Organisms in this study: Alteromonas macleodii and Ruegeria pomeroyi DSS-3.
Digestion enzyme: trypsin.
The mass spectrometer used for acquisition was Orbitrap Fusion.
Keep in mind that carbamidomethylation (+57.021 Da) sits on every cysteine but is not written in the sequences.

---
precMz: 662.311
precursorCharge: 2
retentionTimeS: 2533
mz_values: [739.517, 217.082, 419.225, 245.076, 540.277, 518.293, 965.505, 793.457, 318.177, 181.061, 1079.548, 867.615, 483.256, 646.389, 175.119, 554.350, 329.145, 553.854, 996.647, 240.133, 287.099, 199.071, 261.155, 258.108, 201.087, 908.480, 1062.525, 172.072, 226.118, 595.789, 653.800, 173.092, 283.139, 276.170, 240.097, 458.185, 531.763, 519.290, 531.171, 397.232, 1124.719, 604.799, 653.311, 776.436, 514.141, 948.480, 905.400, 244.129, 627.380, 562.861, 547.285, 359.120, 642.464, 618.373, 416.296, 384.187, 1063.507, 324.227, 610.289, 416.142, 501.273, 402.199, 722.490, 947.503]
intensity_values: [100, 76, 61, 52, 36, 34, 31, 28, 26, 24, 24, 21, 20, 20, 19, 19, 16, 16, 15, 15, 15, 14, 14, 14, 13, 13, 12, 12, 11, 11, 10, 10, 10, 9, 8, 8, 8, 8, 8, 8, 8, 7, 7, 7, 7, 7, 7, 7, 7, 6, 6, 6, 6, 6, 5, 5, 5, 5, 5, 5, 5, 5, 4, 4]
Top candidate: DENGDFKVTGNK (secure, 99%)
Calculated mass: 1322.6103 Da
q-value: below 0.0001
Precursor neutral mass: 1322.607 Da
Ion assignments: 261.155 y2; 318.177 y3; 419.225 y4; 518.293 y5; 646.389 y6; 793.457 y7; 397.232 y7(2+); 908.480 y8; 965.505 y9; 483.256 y9(2+); 1079.548 y10; 540.277 y10(2+); 604.799 y11(2+); 245.076 b2; 359.120 b3; 416.142 b4; 531.171 b5; 905.400 b8; 244.129 y2-NH3; 402.199 y4-NH3; 776.436 y7-NH3; 947.503 y9-H2O; 948.480 y9-NH3; 1062.525 y10-NH3; 531.763 y10-NH3(2+); 595.789 y11-H2O(2+); 514.141 b5-NH3; 217.082 a2; 653.311 p-H2O(2+); 653.800 p-NH3(2+); 172.072 int(NG); 276.170 int(FK); 287.099 int(NGD)